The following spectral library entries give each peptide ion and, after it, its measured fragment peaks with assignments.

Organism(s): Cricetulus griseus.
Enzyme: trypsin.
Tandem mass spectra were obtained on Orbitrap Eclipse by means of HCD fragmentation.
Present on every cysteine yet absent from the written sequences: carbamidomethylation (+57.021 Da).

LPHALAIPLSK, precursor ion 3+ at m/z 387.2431
121.084 ... 72
125.501 ... 47
129.102 ... 232 (y1-H2O+)
130.085 ... 89 (y1-NH3+)
143.117 ... 367
147.112 ... 150 (y1+)
157.134 ... 69
159.112 ... 889
171.112 ... 87
173.664 ... 56
174.055 ... 67
175.119 ... 167
183.149 ... 217 (a2+)
187.108 ... 88
199.181 ... 235
207.531 ... 49
211.143 ... 140 (b2+)
216.134 ... 120 (y2-H2O+)
217.133 ... 99
222.643 ... 688 (y4++)
226.154 ... 79
233.164 ... 446
234.144 ... 476 (y2+)
235.119 ... 207
235.657 ... 67
244.166 ... 66
245.129 ... 61
252.669 ... 110
261.159 ... 258
283.686 ... 129
288.187 ... 61
298.177 ... 184 (internal PLS)
322.190 ... 80 (internal HAL)
323.212 ... 64
330.694 ... 222
336.217 ... 51
344.729 ... 66
347.230 ... 267 (y3+)
348.208 ... 57 (b3+)
357.219 ... 99
375.234 ... 145
391.243 ... 57 (a4+)
393.224 ... 125 (internal HALA)
416.266 ... 75
419.242 ... 177 (b4+)
444.280 ... 909 (y4+)
469.312 ... 142
470.307 ... 147
475.302 ... 70 (y9++)
490.269 ... 549
532.325 ... 104 (b5+)
546.299 ... 404
563.325 ... 121
566.363 ... 492
575.369 ... 151 (a6+)
603.356 ... 999 (b6+)
660.387 ... 91
713.432 ... 160
716.448 ... 65 (b7+)
784.579 ... 59
Certainty: high, 99%